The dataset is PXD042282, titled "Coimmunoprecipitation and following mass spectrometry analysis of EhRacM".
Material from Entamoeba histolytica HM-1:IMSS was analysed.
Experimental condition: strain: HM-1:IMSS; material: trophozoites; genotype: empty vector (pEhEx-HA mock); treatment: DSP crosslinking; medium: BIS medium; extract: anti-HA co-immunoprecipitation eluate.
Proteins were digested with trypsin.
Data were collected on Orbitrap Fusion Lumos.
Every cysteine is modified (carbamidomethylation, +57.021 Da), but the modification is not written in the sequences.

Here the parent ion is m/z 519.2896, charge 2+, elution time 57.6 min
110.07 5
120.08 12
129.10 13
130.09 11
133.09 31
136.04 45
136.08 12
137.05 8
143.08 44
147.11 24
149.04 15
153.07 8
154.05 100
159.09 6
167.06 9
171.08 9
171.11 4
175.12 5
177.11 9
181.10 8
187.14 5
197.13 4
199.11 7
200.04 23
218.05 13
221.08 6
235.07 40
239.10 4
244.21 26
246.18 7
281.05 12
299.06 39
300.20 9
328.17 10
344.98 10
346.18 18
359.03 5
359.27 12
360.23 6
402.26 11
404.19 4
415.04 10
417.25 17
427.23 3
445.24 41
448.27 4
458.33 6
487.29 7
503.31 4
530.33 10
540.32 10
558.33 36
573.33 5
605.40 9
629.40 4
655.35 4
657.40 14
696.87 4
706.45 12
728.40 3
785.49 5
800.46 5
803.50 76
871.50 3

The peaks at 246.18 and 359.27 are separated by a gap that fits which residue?
gap=113.09; residue=leucine or isoleucine (L/I); residue mass=113.08

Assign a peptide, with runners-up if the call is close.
{"SM[+15.9949]PTFVLVK": 0.99}

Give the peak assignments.
| m/z | ion |
|---|---|
| 120.08 | immonium F |
| 129.10 | y1-18 |
| 130.09 | y1-17 |
| 147.11 | y1 |
| 171.08 | b2-64 |
| 235.07 | b2 |
| 246.18 | y2 |
| 328.17 | int(PTF-18) |
| 346.18 | int(PTF) |
| 359.27 | y3 |
| 360.23 | int(FVL) |
| 402.26 | y7^2 |
| 445.24 | int(PTFV) |
| 458.33 | y4 |
| 487.29 | p-64^2 |
| 558.33 | int(PTFVL) |
| 605.40 | y5 |
| 657.40 | int(PTFVLV) |
| 706.45 | y6 |
| 728.40 | b7-64 |
| 785.49 | y7-18 |
| 803.50 | y7 |

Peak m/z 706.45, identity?
m/z 706.45: y6, the last 6 residues (TFVLVK), charge 1+.

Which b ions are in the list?
b2.

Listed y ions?
y1, y2, y3, y4, y5, y6 and y7.

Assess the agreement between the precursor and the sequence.
We calculate m/z 519.2886, so the error is +1.9 ppm.